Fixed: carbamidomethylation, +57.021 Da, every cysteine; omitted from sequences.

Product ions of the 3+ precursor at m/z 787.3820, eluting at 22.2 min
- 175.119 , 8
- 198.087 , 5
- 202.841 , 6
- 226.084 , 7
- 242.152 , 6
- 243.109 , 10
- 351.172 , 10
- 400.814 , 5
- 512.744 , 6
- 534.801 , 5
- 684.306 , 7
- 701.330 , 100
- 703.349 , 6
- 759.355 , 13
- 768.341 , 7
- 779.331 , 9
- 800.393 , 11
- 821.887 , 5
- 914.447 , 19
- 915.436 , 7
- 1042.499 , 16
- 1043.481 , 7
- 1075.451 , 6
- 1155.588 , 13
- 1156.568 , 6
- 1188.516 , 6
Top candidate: QNNENSNKYIIQNVPNNNSR 0.90
Modified residues: none
Molecular formula: C96H154N34O36
Monoisotopic mass: 2359.1265 Da
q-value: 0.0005
Measured neutral mass: 2359.124 Da
Residues the ladder does not order: Q1-N2, N3-I10, P15-S19
Matched peaks: 175.119 y1, 701.330 y6, 351.172 y6^2, 800.393 y7, 914.447 y8, 1042.499 y9, 1155.588 y10, 243.109 b2, 684.306 y6-NH3, 512.744 y9-H2O^2, 226.084 b2-NH3, 1075.451 b9-NH3, 1188.516 b10-NH3, 821.887 b14-NH3^2

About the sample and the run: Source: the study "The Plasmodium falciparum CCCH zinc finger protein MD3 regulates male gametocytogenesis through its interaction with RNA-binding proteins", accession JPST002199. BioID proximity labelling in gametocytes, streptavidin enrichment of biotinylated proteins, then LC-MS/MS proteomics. Recorded for this sample: organism: Plasmodium falciparum. Digestion protease: trypsin. Note that fragmentation was by HCD.